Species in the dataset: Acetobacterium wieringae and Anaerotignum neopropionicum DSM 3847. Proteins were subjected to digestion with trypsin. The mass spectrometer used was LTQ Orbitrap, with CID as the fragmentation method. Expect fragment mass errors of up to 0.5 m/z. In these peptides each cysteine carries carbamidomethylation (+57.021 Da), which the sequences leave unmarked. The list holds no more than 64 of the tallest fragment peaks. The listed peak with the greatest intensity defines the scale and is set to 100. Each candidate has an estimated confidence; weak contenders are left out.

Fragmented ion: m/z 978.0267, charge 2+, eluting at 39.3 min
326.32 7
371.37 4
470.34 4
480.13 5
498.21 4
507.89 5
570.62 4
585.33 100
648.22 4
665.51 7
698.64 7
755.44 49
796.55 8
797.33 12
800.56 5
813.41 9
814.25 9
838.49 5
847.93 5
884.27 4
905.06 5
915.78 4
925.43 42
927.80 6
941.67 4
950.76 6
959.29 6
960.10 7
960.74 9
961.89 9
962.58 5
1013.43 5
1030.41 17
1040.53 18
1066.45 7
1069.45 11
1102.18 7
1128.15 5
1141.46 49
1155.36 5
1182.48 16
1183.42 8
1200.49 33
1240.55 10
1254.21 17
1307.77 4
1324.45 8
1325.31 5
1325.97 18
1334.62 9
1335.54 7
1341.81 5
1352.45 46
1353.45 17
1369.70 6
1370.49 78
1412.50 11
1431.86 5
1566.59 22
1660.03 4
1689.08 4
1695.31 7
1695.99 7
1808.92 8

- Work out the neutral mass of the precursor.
  1954.039 Da = 2 × (m/z − 1.00728).

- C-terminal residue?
  The residue is lysine (K).

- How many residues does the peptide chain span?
  The peptide has 19 residues.

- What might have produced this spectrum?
  1. LEGENSALTDGIGLPVEIK, 0.99

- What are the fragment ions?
  470.34 = y4-H2O, 585.33 = y5, 755.44 = y7, 796.55 = b8-H2O, 797.33 = b8-NH3, 814.25 = b8, 847.93 = y17-H2O 2+, 925.43 = y9, 1013.43 = b10-NH3, 1030.41 = b10, 1040.53 = y10, 1069.45 = b11-H2O, 1141.46 = y11, 1182.48 = b12-H2O, 1200.49 = b12, 1240.55 = b13-NH3, 1307.77 = y13-H2O, 1325.97 = y13, 1352.45 = b14-H2O, 1353.45 = b14-H2O 13C, 1370.49 = b14, 1412.50 = y14, 1566.59 = b16, 1808.92 = b18

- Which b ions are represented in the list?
  b8, b10, b12, b14, b16 and b18.